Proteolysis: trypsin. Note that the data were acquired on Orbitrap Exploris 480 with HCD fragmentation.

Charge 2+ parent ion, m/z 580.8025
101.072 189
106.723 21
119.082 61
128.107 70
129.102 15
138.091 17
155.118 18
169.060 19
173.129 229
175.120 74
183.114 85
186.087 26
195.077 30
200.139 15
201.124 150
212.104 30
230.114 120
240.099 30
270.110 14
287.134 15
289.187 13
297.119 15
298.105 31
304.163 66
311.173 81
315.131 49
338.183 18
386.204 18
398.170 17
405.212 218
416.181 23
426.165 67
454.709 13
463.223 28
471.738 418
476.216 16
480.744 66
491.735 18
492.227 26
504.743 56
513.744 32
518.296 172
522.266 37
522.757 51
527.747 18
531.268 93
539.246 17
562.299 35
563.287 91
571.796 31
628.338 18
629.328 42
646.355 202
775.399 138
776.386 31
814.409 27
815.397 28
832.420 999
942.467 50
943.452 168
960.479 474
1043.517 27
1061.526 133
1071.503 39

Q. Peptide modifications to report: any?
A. No, none to report.

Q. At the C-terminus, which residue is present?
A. Arginine, symbol R.

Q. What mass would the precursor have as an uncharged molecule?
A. First m/z − 1.00728, then × 2: 1159.590 Da.

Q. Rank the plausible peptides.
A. VTQGEQLTER
Conf.: confident, 99%
Not ruled out: -

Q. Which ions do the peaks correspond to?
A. 175.12 -> y1; 304.16 -> y2; 405.21 -> y3; 518.30 -> y4; 646.36 -> y5; 775.40 -> y6; 832.42 -> y7; 960.48 -> y8; 480.74 -> y8 2+; 1061.53 -> y9; 531.27 -> y9 2+; 201.12 -> b2; 386.20 -> b4; 287.13 -> y2-NH3; 629.33 -> y5-NH3; 814.41 -> y7-H2O; 815.40 -> y7-NH3; 942.47 -> y8-H2O; 943.45 -> y8-NH3; 471.74 -> y8-H2O 2+; 1043.52 -> y9-H2O; 522.27 -> y9-H2O 2+; 522.76 -> y9-NH3 2+; 183.11 -> b2-H2O; 311.17 -> b3-H2O; 173.13 -> a2; 571.80 -> precursor-H2O 2+; 186.09 -> internal QG; 212.10 -> internal TQ-H2O; 230.11 -> internal TQ; 297.12 -> internal QGE-H2O; 315.13 -> internal QGE; 416.18 -> internal TQGE; 101.07 -> Imm-Q

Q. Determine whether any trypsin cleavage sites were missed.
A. No site was missed.

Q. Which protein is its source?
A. Peptidase S11 D-alanyl-D-alanine carboxypeptidase 1 (DEACI_0303, A0A8S0X190), residues 144 to 153.